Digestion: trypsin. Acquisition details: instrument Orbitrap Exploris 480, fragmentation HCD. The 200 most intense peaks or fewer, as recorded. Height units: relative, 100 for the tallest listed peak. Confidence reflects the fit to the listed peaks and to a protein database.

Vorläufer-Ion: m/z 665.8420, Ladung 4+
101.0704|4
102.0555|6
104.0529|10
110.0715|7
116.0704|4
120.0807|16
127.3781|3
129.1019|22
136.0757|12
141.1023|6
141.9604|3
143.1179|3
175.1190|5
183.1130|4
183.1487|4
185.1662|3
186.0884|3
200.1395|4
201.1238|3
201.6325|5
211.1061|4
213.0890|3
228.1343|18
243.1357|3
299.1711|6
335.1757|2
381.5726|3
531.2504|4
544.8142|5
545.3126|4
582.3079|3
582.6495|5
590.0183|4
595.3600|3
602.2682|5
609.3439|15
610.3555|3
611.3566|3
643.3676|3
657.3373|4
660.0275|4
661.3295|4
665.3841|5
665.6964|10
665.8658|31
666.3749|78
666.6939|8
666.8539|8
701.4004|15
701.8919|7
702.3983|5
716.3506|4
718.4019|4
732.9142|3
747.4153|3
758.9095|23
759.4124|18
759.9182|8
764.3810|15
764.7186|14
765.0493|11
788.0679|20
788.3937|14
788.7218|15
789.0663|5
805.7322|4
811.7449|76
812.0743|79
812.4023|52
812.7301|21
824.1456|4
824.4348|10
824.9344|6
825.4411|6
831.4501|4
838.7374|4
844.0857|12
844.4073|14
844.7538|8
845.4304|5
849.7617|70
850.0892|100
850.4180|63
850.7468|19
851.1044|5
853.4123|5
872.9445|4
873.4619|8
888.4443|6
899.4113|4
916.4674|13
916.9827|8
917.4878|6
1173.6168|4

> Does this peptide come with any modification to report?
Nope.

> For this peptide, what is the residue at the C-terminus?
Residue: arginine (R).

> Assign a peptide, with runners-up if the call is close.
INAAGRMDSPMDALELLLTMDARR
Posterior probability: 0.99

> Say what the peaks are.
175.12 (y1) | 201.63 (y3^2) | 544.81 (y9^2) | 609.34 (y10^2) | 701.40 (y12^2) | 758.91 (y13^2) | 824.43 (y14^2) | 872.94 (y15^2) | 582.31 (y15^3) | 916.47 (y16^2) | 764.38 (y20^3) | 788.07 (y21^3) | 811.74 (y22^3) | 849.76 (y23^3) | 228.13 (b2) | 299.17 (b3) | 845.43 (y7-17) | 211.11 (b2-17) | 899.41 (b9-17) | 200.14 (a2) | 661.33 (precursor-18^4) | 186.09 (int(NA)) | 243.14 (int(LE)) | 102.06 (E immonium) | 104.05 (M immonium) | 545.31 (y9^2 iso1) | 759.41 (y13^2 iso1) | 759.92 (y13^2 iso2) | 764.72 (y20^3 iso1) | 765.05 (y20^3 iso2) | 812.07 (y22^3 iso1) | 812.40 (y22^3 iso2) | 812.73 (y22^3 iso3) | 824.93 (y14^2 iso1) | 825.44 (y14^2 iso2) | 850.09 (y23^3 iso1) | 850.42 (y23^3 iso2) | 850.75 (y23^3 iso3)

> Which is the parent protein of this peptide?
Single-stranded-DNA-specific exonuclease RecJ (Amuc_0051, B2ULA8), residues 299 to 322.

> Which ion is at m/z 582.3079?
m/z 582.3079 is assigned as y15^3, that is, the last 15 residues (PMDALELLLTMDARR), charge 3+.